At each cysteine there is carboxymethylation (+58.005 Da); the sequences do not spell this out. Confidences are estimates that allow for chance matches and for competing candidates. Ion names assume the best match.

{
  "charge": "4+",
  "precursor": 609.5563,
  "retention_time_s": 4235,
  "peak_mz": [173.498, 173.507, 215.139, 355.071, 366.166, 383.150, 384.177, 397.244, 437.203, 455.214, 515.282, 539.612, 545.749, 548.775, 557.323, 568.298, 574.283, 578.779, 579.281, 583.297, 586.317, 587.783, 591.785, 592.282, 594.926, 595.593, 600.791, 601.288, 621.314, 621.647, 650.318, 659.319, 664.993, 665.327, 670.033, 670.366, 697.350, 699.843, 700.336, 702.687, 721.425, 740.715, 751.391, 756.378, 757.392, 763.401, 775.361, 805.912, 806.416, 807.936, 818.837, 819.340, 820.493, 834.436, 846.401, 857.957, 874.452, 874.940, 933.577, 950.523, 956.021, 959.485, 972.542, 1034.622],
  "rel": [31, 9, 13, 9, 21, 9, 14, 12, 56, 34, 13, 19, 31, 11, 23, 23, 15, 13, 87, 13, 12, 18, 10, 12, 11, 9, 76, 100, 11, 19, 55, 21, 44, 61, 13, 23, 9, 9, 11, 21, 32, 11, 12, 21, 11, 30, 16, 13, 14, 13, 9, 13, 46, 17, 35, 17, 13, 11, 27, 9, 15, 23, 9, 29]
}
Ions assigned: y6 = 775.361; y7 = 846.401; y8 = 959.485; y9^2 = 548.775; y10^2 = 592.282; y12^2 = 699.843; y13^2 = 756.378; y14^2 = 805.912; y16^3 = 621.314; y17^3 = 664.993; y18^3 = 702.687; b5 = 574.283; b16^2 = 874.452; b16^3 = 583.297; internal MNH = 383.150; y16^3 iso1 = 621.647; y17^3 iso1 = 665.327; y14^2 iso1 = 806.416
Peptide matches:
1. ESLIMNHVLNTSHLASSYQYK - 99%
Modified residues: none | Calculated mass: 2434.1951 Da | Precursor error: +0.4 ppm | Explained intensity: 25% | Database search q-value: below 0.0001 | Precursor neutral mass: 2434.196 Da | Residues the ladder does not order: E1-L3, N6-H7, N10-T11, S17-K21
Likely co-fragmented peptide: GQTLVVQFTVK [z=2] - y6 = 721.425; y7 = 820.493; y8 = 933.577; y9 = 1034.622

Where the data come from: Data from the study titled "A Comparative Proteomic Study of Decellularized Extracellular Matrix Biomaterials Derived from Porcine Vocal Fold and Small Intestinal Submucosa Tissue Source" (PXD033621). The specimen is from Sus scrofa. Recorded for this sample: material: vocal fold; treatment: native (not decellularized). The proteins underwent trypsin digestion. The instrument was Orbitrap Fusion.